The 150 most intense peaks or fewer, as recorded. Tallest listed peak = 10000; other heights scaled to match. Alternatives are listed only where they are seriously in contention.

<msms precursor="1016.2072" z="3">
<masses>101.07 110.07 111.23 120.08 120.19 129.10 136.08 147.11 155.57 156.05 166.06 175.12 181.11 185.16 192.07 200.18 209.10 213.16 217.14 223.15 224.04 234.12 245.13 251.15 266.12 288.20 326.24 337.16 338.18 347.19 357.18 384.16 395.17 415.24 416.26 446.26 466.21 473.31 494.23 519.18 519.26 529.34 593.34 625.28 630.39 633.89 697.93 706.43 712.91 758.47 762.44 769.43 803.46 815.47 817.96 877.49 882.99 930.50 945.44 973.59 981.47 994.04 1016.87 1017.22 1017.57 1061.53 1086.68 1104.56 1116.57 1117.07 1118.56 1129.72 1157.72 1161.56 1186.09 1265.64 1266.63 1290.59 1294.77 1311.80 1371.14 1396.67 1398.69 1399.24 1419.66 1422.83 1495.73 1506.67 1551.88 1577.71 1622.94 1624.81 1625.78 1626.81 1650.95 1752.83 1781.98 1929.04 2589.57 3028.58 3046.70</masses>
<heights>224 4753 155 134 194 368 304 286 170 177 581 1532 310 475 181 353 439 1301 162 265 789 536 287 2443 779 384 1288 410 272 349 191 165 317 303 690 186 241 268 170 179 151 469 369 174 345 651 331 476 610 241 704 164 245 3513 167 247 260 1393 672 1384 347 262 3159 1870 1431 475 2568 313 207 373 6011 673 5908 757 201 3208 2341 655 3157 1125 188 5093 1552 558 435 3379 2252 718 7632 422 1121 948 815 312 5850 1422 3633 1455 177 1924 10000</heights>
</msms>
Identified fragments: 175.12 -> y1, 288.20 -> y2, 416.26 -> y3, 529.34 -> y4, 630.39 -> y5, 815.47 -> y7, 930.50 -> y8, 1061.53 -> y9, 1118.56 -> y10, 1265.64 -> y11, 1396.67 -> y12, 1495.73 -> y13, 1624.81 -> y14, 1752.83 -> y15, 945.44 -> y16²⁺, 251.15 -> b2, 338.18 -> b3, 593.34 -> b5, 706.43 -> b6, 973.59 -> b9, 1086.68 -> b10, 1157.72 -> b11, 1294.77 -> b12, 1422.83 -> b13, 1551.88 -> b14, 1650.95 -> b15, 1781.98 -> b16, 1929.04 -> b17, 1116.57 -> b20²⁺, 882.99 -> b16-NH3²⁺, 223.15 -> a2, 1129.72 -> a11, 1622.94 -> a15, 181.11 -> int AH-CO, 209.10 -> int AH, 266.12 -> int HQ, 337.16 -> int AHQ, 357.18 -> int QEV, 395.17 -> int HQE, 466.21 -> int AHQE, 494.23 -> int HQEV, 101.07 -> Imm-Q, 110.07 -> Imm-H, 120.08 -> Imm-F, 1117.07 -> b20²⁺ isotope, 1266.63 -> y11 isotope
Sequence: LHSVRLPGLIAHQEVMFGMDGQTLQIR
ID confidence: 99%
Next best: none
Modifications: none | Calculated mass: 3045.6005 Da | Precursor error: -0.2 ppm | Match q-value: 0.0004 | Protein match: 4-hydroxy-tetrahydrodipicolinate reductase (dapB, P42976) | Stretches of unproven order: L1-H2, V4-R5, P7-L9, G21-Q22

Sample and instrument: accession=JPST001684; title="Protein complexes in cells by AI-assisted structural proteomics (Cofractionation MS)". The biological material was derived from Bacillus subtilis subsp. subtilis str. 168. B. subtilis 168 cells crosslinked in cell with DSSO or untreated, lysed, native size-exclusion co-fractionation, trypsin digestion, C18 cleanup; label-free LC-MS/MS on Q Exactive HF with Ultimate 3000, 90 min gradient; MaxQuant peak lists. Cleavage enzyme: trypsin.